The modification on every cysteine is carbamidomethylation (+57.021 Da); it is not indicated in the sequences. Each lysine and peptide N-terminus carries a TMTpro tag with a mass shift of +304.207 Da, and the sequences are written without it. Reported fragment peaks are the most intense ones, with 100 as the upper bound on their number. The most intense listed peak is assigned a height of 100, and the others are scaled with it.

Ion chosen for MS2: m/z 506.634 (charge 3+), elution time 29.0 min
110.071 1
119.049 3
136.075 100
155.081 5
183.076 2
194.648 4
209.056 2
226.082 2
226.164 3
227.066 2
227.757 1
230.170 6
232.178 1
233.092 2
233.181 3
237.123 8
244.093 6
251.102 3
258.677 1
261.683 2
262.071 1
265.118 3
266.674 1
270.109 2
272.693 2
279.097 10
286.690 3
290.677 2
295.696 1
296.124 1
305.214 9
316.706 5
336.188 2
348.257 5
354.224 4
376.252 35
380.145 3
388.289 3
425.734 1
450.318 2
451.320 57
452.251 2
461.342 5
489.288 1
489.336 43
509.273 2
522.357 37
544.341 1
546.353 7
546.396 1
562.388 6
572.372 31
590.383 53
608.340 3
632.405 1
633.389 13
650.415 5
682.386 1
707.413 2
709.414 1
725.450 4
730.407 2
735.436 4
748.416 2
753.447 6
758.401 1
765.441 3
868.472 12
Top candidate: ALTYDQAK [0.99]
Modified residues: only the fixed ones
Molecular formula: C56[13C]14H114N12[15N]4O20
Intensity explained: 84%
Backbone bonds with an ion: 7 of 7
Protein match: Replication factor C subunit 1 (RFC1, P35251)
Observed mass: 1516.880 Da
Explained peaks:
immonium Y 136.08
y1 2+ 226.16
internal TY-CO 237.12
internal DQ 244.09
internal YD-CO 251.10
y2 2+ 261.68
internal TY 265.12
internal YD 279.10
tag ion 305.21
a1 348.26
b1 376.25
internal TYD 380.15
y1 451.32
a2 461.34
b2 489.34
y2 522.36
a3 562.39
b3-H2O 572.37
b3 590.38
y3-H2O 632.41
y3-NH3 633.39
y3 650.42
a4 725.45
b4-H2O 735.44
y4-NH3 748.42
b4 753.45
y4 765.44
b5 868.47

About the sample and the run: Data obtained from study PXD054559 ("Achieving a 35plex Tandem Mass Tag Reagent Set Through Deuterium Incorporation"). Organism(s): Homo sapiens. Sample conditions: material: cells. Proteins were cut into peptides with trypsin. Fragmentation: HCD.